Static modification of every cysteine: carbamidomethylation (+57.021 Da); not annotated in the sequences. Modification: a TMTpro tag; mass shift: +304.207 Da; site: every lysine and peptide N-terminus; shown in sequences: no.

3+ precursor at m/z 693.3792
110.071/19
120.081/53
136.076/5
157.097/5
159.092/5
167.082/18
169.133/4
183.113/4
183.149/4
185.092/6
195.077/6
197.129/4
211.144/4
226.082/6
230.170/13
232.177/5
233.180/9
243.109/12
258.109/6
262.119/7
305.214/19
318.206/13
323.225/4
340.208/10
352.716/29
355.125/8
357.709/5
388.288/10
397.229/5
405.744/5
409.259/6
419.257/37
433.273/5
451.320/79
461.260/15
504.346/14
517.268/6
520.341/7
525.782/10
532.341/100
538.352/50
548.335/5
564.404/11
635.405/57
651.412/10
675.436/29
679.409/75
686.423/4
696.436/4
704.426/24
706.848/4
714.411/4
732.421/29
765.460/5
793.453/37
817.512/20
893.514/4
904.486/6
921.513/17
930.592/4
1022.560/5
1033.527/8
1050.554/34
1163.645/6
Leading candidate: NLFNQELLS(ph)PSK
Certainty: very strong, 99%
Next best: none
Chemical formula: C78[13C]14H151N18[15N]4O29P
Calculated monoisotopic mass: 2077.1106 Da
Error: +2.5 ppm
Share of listed intensity explained: 75%
Cleavages seen: 10 of 11
Protein match: Treslin (TICRR, Q7Z2Z1)
Protein positions: 915-926
Ion assignments:
110.071/19 (?)
120.081/53 (immonium F)
136.076/5 (?)
157.097/5 (internal PS-28)
159.092/5 (?)
167.082/18 (internal PS-18)
169.133/4 (?)
183.113/4 (?)
183.149/4 (?)
185.092/6 (internal PS)
195.077/6 (?)
197.129/4 (?)
211.144/4 (?)
226.082/6 (?)
230.170/13 (?)
232.177/5 (?)
233.180/9 (?)
243.109/12 (internal NQ)
258.109/6 (internal QE)
262.119/7 (internal FN)
305.214/19 (intact tag)
318.206/13 (y3^2)
323.225/4 (?)
340.208/10 (?)
352.716/29 (y4-98^2)
355.125/8 (?)
357.709/5 (?)
388.288/10 (?)
397.229/5 (?)
405.744/5 (?)
409.259/6 (y5-98^2)
419.257/37 (b1)
433.273/5 (?)
451.320/79 (y1)
461.260/15 (?)
504.346/14 (a2)
517.268/6 (?)
520.341/7 (y2-18)
525.782/10 (?)
532.341/100 (b2)
538.352/50 (y2)
548.335/5 (?)
564.404/11 (?)
635.405/57 (y3)
651.412/10 (a3)
675.436/29 (?)
679.409/75 (b3)
686.423/4 (?)
696.436/4 (?)
704.426/24 (y4-98)
706.848/4 (?)
714.411/4 (?)
732.421/29 (?)
765.460/5 (a4)
793.453/37 (b4)
817.512/20 (y5-98)
893.514/4 (a5)
904.486/6 (b5-17)
921.513/17 (b5)
930.592/4 (y6-98)
1022.560/5 (a6)
1033.527/8 (b6-17)
1050.554/34 (b6)
1163.645/6 (b7)

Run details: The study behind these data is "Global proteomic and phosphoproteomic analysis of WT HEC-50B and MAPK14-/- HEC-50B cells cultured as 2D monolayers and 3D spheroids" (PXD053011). The sample was prepared from Homo sapiens. Experimental condition: strain: HEC-50B; material: cells; time: 12 days culture; extract: phosphopeptides (Fe-NTA enrichment); mixed conditions: wild type and MAPK14 knockout, 2D monolayer and 3D spheroid; fraction: 3. For digestion, trypsin was used. Instrument: Orbitrap Exploris 480, HCD.